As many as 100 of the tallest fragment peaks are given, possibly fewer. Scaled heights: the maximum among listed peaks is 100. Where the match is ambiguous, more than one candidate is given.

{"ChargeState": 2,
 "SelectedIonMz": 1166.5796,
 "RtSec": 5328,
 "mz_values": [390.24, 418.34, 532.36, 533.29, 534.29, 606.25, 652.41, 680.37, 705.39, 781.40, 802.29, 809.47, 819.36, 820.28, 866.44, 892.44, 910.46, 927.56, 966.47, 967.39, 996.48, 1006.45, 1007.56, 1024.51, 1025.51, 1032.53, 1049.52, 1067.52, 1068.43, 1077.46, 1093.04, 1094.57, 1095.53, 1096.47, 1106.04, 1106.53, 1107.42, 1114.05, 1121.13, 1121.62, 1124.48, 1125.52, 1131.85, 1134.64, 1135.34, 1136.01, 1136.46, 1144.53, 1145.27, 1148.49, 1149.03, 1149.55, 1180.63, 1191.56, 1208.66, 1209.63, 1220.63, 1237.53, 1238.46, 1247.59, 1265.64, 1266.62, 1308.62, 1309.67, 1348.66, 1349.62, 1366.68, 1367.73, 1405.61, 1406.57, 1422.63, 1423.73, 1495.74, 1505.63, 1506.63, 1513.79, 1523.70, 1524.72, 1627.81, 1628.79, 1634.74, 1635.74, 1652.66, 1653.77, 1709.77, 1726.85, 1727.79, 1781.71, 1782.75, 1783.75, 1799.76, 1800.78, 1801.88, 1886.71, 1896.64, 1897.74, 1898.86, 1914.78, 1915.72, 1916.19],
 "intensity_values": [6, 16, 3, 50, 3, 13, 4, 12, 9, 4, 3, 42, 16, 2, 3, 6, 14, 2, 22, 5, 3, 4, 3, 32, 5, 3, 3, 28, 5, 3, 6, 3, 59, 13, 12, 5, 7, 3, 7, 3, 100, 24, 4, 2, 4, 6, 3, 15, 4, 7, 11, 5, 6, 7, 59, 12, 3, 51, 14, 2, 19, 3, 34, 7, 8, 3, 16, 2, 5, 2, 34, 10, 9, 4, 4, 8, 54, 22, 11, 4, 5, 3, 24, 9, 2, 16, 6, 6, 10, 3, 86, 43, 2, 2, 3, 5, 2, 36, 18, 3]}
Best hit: [TMTpro]-LDFETNALGTFNVC[Carbamidomethyl]EAAR - 0.99
Modifications: a TMTpro tag on the N-terminus and carbamidomethylation on C14; Chemical formula: C95[13C]7H159N25[15N]2O33S; Precursor error: -1.9 ppm; Bond coverage: 13 of 17; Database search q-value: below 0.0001; Organism: Streptomyces formicae; Neutral mass: 2331.145 Da
Fragment annotation:
390.24  a1
418.34  b1
533.29  b2
606.25  y5
652.41  a3
680.37  b3
705.39  y6
781.40  a4
802.29  y7-NH3
809.47  b4
819.36  y7
820.28  y7 M+1
892.44  b5-H2O
910.46  b5
966.47  y8
967.39  y8 M+1
996.48  a6
1006.45  b6-H2O
1024.51  b6
1025.51  b6 M+1
1049.52  y9-H2O
1067.52  y9 or a7
1077.46  b7-H2O
1095.53  b7
1096.47  b7 M+1
1106.53  y10-H2O
1107.42  y10-NH3
1124.48  y10
1125.52  y10 M+1
1180.63  a8
1191.56  b8-NH3
1208.66  b8
1209.63  b8 M+1
1220.63  y11-NH3
1237.53  y11
1238.46  y11 M+1
1247.59  b9-H2O
1265.64  b9
1266.62  b9 M+1
1308.62  y12
1309.67  y12 M+1
1348.66  b10-H2O
1366.68  b10
1367.73  b10 M+1
1405.61  y13-NH3
1406.57  y13-NH3 M+1
1422.63  y13
1423.73  y13 M+1
1495.74  b11-H2O
1505.63  y14-H2O
1513.79  b11
1523.70  y14
1524.72  y14 M+1
1627.81  b12
1628.79  b12 M+1
1634.74  y15-H2O
1652.66  y15
1653.77  y15 M+1
1709.77  b13-NH3
1726.85  b13
1727.79  b13 M+1
1781.71  y16-H2O
1782.75  y16-NH3
1783.75  y16-NH3 M+1
1799.76  y16
1800.78  y16 M+1
1897.74  y17-NH3
1898.86  y17-NH3 M+1
1914.78  y17
1915.72  y17 M+1

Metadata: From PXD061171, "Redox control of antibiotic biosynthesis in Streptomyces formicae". Source species: Streptomyces formicae. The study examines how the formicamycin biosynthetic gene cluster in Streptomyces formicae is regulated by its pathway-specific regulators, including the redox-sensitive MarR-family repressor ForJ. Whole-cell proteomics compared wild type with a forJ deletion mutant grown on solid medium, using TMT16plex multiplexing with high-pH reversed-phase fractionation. Proteolysis: trypsin. Acquisition details: instrument Orbitrap Eclipse, fragmentation CID. Fragment tolerance: 0.5 m/z.